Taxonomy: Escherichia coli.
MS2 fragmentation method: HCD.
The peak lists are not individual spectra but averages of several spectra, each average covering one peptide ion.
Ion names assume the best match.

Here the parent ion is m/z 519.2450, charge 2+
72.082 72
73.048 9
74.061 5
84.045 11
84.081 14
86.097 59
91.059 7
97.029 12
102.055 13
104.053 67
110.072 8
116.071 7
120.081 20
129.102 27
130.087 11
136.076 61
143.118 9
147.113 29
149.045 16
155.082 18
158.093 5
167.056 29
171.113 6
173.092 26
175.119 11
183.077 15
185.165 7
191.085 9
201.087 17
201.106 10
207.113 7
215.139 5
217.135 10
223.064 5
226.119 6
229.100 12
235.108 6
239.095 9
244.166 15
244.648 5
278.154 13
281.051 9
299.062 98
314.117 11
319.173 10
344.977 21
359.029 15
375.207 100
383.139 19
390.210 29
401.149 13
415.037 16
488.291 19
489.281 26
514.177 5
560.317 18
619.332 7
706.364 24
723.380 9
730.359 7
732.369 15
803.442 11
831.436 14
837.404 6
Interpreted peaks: 147.113 y1 +K, 278.154 y2 +M, 375.207 y3 +P, 488.291 y4 +I, 244.648 y4^2+, 619.332 y5 +M, 706.364 y6 +S, 837.404 y7 +M, 201.087 b2 +EA, 129.102 y1-H2O, 130.087 y1-NH3, 183.077 b2-H2O, 314.117 b3-H2O, 401.149 b4-H2O, 102.055 a1, 173.092 a2, 84.045 Imm-E-H2O, 84.081 Imm-K-NH3, 86.097 Imm-L/I, 104.053 Imm-M
Putative IDs:
* EAMSMIPMK | very strong, 99%
PTMs: none
Molecular formula: C43H76N10O13S3
Matched intensity: 40%
Cleavages seen: 7 of 8
Order not fixed by the main ion series: E1-A2